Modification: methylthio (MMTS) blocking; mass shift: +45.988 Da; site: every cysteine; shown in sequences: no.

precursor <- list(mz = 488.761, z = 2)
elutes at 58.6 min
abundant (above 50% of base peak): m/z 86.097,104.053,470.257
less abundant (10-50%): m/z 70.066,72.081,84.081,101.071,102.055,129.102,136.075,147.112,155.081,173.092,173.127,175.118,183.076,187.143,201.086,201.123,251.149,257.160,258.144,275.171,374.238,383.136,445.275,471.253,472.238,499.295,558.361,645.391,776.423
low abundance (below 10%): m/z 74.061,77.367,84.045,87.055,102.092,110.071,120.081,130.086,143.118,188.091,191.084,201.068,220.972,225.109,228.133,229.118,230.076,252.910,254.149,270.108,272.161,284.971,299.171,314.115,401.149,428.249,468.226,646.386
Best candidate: EAMSIAVQK [0.99]
PTMs: none
Formula: C41H73N11O14S
Calculated monoisotopic mass: 975.5059 Da
Matched intensity: 61%
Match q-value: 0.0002
Protein's organism: Saccharomyces cerevisiae
Measured neutral mass: 975.507 Da
Order not fixed by the main ion series: E1-A2
Peaks accounted for: imm(V) at 72.08, imm(E-H2O) at 84.05, imm(K-NH3) at 84.08, imm(L/I) at 86.10, imm(Q) at 101.07, a1 at 102.06, imm(M) at 104.05, y1-H2O at 129.10, y1-NH3 at 130.09, y1 at 147.11, a2 at 173.09, SI-CO internal at 173.13, b2-H2O at 183.08, b2 at 201.09, SI internal at 201.12, VQ internal at 228.13, SIA-H2O internal at 254.15, y2-H2O at 257.16, y2-NH3 at 258.14, SIA internal at 272.16, y2 at 275.17, AVQ internal at 299.17, b3-H2O at 314.12, y3 at 374.24, b4-H2O at 401.15, y4-NH3 at 428.25, y4 at 445.28, y5 at 558.36, y6 at 645.39

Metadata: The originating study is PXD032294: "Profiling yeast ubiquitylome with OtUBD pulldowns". This sample is of Saccharomyces cerevisiae origin. Proteins were cut into peptides with trypsin. The instrument was Q Exactive.